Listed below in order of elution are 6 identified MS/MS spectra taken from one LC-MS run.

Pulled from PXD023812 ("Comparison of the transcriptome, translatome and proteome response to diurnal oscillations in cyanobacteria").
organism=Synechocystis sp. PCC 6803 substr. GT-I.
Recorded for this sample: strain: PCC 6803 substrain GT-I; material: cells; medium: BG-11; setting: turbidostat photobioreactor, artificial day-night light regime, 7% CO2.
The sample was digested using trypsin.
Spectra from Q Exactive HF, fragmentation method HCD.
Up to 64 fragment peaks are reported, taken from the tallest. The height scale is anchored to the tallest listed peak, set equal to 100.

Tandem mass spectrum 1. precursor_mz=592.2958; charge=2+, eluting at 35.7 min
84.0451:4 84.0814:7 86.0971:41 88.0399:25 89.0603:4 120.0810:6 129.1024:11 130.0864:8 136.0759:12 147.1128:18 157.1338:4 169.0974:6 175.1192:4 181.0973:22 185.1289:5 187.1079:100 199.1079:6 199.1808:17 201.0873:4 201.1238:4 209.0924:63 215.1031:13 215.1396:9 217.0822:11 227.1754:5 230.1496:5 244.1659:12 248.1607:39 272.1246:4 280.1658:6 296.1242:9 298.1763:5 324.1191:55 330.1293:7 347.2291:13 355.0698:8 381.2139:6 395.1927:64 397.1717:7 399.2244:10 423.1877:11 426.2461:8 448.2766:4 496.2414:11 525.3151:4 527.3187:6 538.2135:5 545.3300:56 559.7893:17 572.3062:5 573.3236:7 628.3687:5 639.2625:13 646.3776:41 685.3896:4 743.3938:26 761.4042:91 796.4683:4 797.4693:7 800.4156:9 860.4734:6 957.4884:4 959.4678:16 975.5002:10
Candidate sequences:
1) [Gln->pyro-Glu]-QPDVDTPTVTK - 99%
Elemental formula: C51H82N12O20
Backbone bonds with an ion: 9 of 10
Protein: Cation or drug efflux system protein (slr0794, Q55935)
Labelled peaks:
DV-28 internal	187.1079
y7	761.4042
a4	395.1927
b2	209.0924
y5	545.3300
b3	324.1191
y6	646.3776
y2	248.1607
y7-18	743.3938
imm. D	88.0399
a2	181.0973
y1	147.1128
b6	639.2625
y3	347.2291
DV internal	215.1031
y1-18	129.1024
DT internal	217.0822
b4	423.1877
TPTV internal	399.2244
y9	975.5002
a3	296.1242
y1-17	130.0864
imm. K-17	84.0814
DVD internal	330.1293
y8	860.4734
y5-18	527.3187
TP internal	199.1079
PTV-18 internal	280.1658
y2-18	230.1496
y6-18	628.3687
b5	538.2135
PTV internal	298.1763
y4	448.2766
y9-18	957.4884
TV internal	201.1238
a1	84.0451

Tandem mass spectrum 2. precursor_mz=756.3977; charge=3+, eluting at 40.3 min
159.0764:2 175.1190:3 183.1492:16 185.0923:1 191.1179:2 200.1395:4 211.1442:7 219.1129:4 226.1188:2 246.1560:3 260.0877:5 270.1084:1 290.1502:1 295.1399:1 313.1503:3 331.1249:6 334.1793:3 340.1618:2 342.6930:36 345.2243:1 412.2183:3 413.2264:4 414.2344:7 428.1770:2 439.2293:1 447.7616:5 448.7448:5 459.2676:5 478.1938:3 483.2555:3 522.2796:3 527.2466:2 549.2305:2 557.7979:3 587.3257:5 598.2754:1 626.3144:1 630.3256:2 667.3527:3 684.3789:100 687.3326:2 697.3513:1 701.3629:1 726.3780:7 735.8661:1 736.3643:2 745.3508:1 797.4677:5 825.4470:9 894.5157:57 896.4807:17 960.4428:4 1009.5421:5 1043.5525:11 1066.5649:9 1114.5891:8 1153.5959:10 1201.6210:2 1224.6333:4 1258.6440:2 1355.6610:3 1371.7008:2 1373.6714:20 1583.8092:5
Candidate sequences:
1) AKVDPSQVAFASGDPIPQNVAR - 99%
Elemental formula: C99H159N29O32
Backbone bonds with an ion: 17 of 21
Protein: Sll1873 protein (sll1873, P74135)
Labelled peaks:
y6	684.3789
y8	894.5157
y6^2	342.6930
b14	1373.6714
b9	896.4807
PI-28 internal	183.1492
b10	1043.5525
y11	1153.5959
b8	825.4470
y10	1066.5649
b11	1114.5891
b4	414.2344
b7	726.3780
PI internal	211.1442
ASGD internal	331.1249
y9	1009.5421
y4	459.2676
y5	587.3257
y7	797.4677
b9^2	448.7448
b16	1583.8092
y8^2	447.7616
SGD internal	260.0877
y12	1224.6333
AF internal	219.1129
b8^2	413.2264
b2	200.1395
b10^2	522.2796
y6-17^2	334.1793
y2	246.1560
b11^2	557.7979
y1	175.1190
y6-17	667.3527
b14-18	1355.6610
PSQV internal	412.2183
PSQ internal	313.1503
PSQVA internal	483.2555
AF-28 internal	191.1179
PQ internal	226.1188
PSQVAF internal	630.3256
b12	1201.6210
y13	1371.7008
b13	1258.6440
b14^2	687.3326
AS internal	159.0764
PQN internal	340.1618
DPSQ internal	428.1770
b15^2 M+1	736.3643
y3	345.2243
b15^2	735.8661
AFA internal	290.1502
PSQ-18 internal	295.1399
PQNV internal	439.2293
GDP internal	270.1084
PS internal	185.0923

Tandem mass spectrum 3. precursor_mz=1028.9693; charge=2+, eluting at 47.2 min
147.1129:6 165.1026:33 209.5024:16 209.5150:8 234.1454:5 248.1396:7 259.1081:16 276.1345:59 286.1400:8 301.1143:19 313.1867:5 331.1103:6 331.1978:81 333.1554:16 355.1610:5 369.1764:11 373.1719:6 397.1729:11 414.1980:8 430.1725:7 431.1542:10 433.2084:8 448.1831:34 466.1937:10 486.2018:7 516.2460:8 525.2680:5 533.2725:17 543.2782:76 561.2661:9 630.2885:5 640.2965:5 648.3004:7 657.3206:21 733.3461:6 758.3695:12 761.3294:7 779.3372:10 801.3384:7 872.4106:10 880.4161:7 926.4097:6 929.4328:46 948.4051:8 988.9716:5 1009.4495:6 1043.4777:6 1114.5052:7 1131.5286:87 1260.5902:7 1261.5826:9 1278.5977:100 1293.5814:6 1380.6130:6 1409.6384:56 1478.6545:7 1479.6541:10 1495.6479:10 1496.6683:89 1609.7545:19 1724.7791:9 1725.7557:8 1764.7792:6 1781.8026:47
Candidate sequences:
1) FQGDLSMFTTGNTNPDPSK - 99%
Elemental formula: C88H133N23O32S
Backbone bonds with an ion: 15 of 18
Protein: Extracellular solute-binding protein (slr1740, P73732)
Labelled peaks:
y12	1278.5977
y14	1496.6683
y11	1131.5286
y3	331.1978
y5	543.2782
b2	276.1345
y13	1409.6384
y17	1781.8026
y9	929.4328
b4	448.1831
y6	657.3206
QGD internal	301.1143
y15	1609.7545
a5	533.2725
b2-17	259.1081
b3	333.1554
y7	758.3695
PDPS internal	397.1729
y8	872.4106
b4-17	431.1542
y14-17	1479.6541
b7	779.3372
b5	561.2661
y12-18 M+1	1261.5826
y16	1724.7791
GDL internal	286.1400
QGDL internal	414.1980
y12-18	1260.5902
b6	648.3004
b7-18	761.3294
y14-18	1478.6545
a2	248.1396
y11-17	1114.5052
b4-18	430.1725
y17-17	1764.7792
y1	147.1129
GDLS internal	373.1719
b8	926.4097
b9-18	1009.4495
y5-18	525.2680
y2	234.1454
y6-17	640.2965
b6-18	630.2885
y3-18	313.1867

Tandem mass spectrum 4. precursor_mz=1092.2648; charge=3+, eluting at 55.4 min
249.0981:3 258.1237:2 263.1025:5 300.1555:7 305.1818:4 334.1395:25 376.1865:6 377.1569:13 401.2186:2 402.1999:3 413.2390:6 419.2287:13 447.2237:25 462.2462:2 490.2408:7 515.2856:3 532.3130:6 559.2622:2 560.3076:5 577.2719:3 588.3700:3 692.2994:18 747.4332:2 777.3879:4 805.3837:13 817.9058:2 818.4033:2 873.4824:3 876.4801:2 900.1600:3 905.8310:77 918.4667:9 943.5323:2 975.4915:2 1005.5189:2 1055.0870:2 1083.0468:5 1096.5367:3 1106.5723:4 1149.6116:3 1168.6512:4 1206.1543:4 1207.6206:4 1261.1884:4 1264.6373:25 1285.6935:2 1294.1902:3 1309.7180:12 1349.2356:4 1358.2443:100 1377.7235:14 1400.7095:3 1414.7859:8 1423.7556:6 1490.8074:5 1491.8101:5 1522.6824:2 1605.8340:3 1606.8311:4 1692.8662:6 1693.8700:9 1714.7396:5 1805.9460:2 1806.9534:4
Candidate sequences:
1) FDAILPPGQGGILAVGASRPQVVANEEGLIGTK - 90%
Elemental formula: C146H240N40O45
Backbone bonds with an ion: 10 of 32
Protein: Dihydrolipoamide acetyltransferase component of pyruvate dehydrogenase complex (odhB, P74510)
Labelled peaks:
y28^2	1358.2443
b4	447.2237
b3	334.1395
a4	419.2287
y27^2	1309.7180
y29^2	1414.7859
DAI internal	300.1555
DAIL internal	413.2390
a5	532.3130
b5	560.3076
b2	263.1025
y26^2	1261.1884
y24^2	1168.6512
y28-18^2	1349.2356
b25-18^2	1206.1543
y3	305.1818
y6	588.3700
y21^2	1055.0870

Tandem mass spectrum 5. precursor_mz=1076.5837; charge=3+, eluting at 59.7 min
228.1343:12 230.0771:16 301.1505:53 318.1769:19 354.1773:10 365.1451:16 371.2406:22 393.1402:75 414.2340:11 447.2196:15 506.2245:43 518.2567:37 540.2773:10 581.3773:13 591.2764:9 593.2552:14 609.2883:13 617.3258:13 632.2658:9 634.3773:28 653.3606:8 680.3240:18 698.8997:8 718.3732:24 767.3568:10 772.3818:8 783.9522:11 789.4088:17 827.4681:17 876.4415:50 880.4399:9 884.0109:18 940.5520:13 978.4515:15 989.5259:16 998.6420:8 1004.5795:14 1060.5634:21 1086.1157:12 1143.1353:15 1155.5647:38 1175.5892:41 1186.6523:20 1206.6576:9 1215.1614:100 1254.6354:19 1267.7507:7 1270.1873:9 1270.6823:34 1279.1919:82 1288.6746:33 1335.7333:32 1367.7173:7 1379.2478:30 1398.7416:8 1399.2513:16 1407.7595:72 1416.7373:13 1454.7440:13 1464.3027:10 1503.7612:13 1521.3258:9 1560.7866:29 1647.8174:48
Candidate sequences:
1) SVNLGSIQGSNYQILSGLEPGDRVITAGLLR - 99%
Elemental formula: C140H235N41O46
Backbone bonds with an ion: 18 of 30
Protein: Sll1053 protein (sll1053, P72647)
Labelled peaks:
y23^2	1215.1614
y24^2	1279.1919
y27^2	1407.7595
b3	301.1505
y24-17^2	1270.6823
y25^2	1335.7333
y26^2	1379.2478
y12^2	634.3773
y22^2	1186.6523
y17^2	884.0109
y16^2	827.4681
SNY internal	365.1451
y27-17^2	1399.2513
y21^2	1143.1353
y19^2	1004.5795
y18^2	940.5520
NL internal	228.1343
y20^2	1086.1157
b4	414.2340
y15^2	783.9522
y28^2	1464.3027
b6-18	540.2773
y29^2	1521.3258
y24-18^2	1270.1873
y23-17^2	1206.6576
b7-18	653.3606
y13^2	698.8997
y9	998.6420
y12	1267.7507

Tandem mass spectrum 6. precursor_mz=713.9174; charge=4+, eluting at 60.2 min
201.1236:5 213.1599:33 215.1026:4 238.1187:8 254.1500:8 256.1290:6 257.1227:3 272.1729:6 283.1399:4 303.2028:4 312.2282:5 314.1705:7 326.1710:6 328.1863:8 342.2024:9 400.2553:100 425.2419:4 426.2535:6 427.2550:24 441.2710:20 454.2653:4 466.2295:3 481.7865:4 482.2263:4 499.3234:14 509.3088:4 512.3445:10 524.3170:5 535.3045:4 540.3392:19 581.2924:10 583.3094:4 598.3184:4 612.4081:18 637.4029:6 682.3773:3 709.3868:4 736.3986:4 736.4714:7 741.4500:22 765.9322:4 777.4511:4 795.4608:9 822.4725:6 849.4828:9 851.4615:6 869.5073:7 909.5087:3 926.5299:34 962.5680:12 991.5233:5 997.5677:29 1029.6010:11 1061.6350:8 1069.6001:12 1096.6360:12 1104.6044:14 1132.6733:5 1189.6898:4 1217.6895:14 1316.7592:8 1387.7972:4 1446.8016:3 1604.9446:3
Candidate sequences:
1) LVVDLPSAPEVKPGQLLVAGQELVPGVK - 99%
Elemental formula: C131H222N32O38
Backbone bonds with an ion: 17 of 27
Protein: DNA-directed RNA polymerase subunit beta' (rpoC2, P73334)
Labelled peaks:
y4	400.2553
y9	926.5299
b2	213.1599
y10	997.5677
b4	427.2550
y7	741.4500
b5	540.3392
y6	612.4081
y5	499.3234
y11	1096.6360
y20^2	1029.6010
PSAPEV internal	581.2924
a5	512.3445
ELV internal	342.2024
b8	795.4608
VDL internal	328.1863
PSA-18 internal	238.1187
VPG internal	254.1500
y8	869.5073
VVD internal	314.1705
PSA internal	256.1290
DLP internal	326.1710
y8-18^2	426.2535
b16^2	822.4725
b3	312.2282
PGQ internal	283.1399
y3	303.2028
VDLP internal	425.2419
b15^2	765.9322
PSAPE internal	482.2263
VD internal	215.1026
PGQLL internal	509.3088
PEVK internal	454.2653
b8-18	777.4511
y16	1604.9446
AGQ internal	257.1227
y9-17	909.5087